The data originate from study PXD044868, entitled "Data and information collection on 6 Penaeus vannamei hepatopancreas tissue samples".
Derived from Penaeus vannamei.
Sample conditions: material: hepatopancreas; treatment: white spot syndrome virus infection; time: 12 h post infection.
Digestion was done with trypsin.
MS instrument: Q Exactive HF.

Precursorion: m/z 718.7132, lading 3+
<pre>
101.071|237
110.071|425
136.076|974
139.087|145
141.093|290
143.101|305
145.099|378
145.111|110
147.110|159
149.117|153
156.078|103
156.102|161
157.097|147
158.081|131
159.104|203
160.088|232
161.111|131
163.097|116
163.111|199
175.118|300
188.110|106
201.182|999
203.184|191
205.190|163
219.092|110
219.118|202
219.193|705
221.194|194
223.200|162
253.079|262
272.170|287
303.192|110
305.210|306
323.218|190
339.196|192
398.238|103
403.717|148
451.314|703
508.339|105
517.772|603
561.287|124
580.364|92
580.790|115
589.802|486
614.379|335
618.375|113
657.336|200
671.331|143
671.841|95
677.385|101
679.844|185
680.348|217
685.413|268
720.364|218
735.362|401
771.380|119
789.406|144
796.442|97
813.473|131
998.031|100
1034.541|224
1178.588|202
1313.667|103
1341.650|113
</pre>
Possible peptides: {"[+304.2054]-TRDEIDSGYQAYK[+304.2054]": "99%"}
Modifications: an iTRAQ 8-plex tag on the N-terminus and an iTRAQ 8-plex tag on K13; Chemical formula: C80[13C]14H148N24[15N]2O31; Monoisotopic mass: 2153.1214 Da; Precursor mass error: -1.7 ppm; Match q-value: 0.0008; Protein: Caspase 2 (R4PWN6); Taxon: Penaeus vannamei
Matched peaks:
101.071	imm. Q
136.076	imm. Y
305.210	tag ion
339.196	b3++
403.717	b4++
451.314	y1
517.772	b6++
561.287	b7++
580.790	b8-H2O++
589.802	b8++
614.379	y2
671.331	b9++
677.385	b3
685.413	y3
735.362	b10++
789.406	b4-NH3
796.442	y4-NH3
813.473	y4
1034.541	b6
1178.588	b8
1341.650	b9